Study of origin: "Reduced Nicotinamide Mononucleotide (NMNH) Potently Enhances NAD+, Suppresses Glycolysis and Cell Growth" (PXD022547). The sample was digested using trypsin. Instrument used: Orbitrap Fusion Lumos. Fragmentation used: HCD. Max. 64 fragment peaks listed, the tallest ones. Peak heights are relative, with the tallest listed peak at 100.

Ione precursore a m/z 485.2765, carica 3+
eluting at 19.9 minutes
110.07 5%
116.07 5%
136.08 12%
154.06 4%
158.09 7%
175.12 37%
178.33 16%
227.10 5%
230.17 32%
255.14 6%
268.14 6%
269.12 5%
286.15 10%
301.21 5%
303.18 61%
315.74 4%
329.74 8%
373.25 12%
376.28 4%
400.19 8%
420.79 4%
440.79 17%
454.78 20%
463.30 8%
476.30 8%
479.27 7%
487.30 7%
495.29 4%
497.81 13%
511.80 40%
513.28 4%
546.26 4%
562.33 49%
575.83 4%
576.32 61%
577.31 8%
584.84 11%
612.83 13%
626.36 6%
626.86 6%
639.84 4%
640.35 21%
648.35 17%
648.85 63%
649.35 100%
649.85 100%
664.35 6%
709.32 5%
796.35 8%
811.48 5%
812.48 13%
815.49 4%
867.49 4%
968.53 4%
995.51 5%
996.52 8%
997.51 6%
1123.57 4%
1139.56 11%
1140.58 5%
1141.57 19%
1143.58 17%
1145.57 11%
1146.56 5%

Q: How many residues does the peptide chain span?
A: A total of 8 residues.

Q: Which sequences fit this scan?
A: (+229.16)-AK(+229.16)SYNEQR - near certain, 99%

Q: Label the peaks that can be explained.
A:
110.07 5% unknown
116.07 5% unknown
136.08 12% immonium Y
154.06 4% unknown
158.09 7% y1-NH3
175.12 37% y1
178.33 16% unknown
227.10 5% unknown
230.17 32% cleaved tag
255.14 6% unknown
268.14 6% unknown
269.12 5% unknown
286.15 10% y2-NH3
301.21 5% b1
303.18 61% y2
315.74 4% unknown
329.74 8% b2++
373.25 12% b3++
376.28 4% unknown
400.19 8% unknown
420.79 4% unknown
440.79 17% unknown
454.78 20% b4++
463.30 8% unknown
476.30 8% unknown
479.27 7% p-H2O+++
487.30 7% unknown
495.29 4% unknown
497.81 13% unknown
511.80 40% b5++
513.28 4% unknown
546.26 4% y4
562.33 49% unknown
575.83 4% unknown
576.32 61% b6++
577.31 8% y7++
584.84 11% unknown
612.83 13% unknown
626.36 6% unknown
626.86 6% unknown
639.84 4% unknown
640.35 21% b7++
648.35 17% unknown
648.85 63% unknown
649.35 100% unknown
649.85 100% unknown
664.35 6% unknown
709.32 5% y5
796.35 8% y6
811.48 5% unknown
812.48 13% unknown
815.49 4% unknown
867.49 4% unknown
968.53 4% unknown
995.51 5% unknown
996.52 8% unknown
997.51 6% unknown
1123.57 4% unknown
1139.56 11% unknown
1140.58 5% unknown
1141.57 19% unknown
1143.58 17% unknown
1145.57 11% unknown
1146.56 5% unknown

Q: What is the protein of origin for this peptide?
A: Aldo-keto reductase family 1 member C1 (AKR1C1, Q04828), residues 269 to 276 (shared; other genes: 3).

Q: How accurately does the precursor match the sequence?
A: The error is -1.0 ppm, given a calculated m/z of 485.2770.

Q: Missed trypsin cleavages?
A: 1, C-terminal to K2.

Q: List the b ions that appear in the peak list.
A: b1, b2, b3, b4, b5, b6 and b7.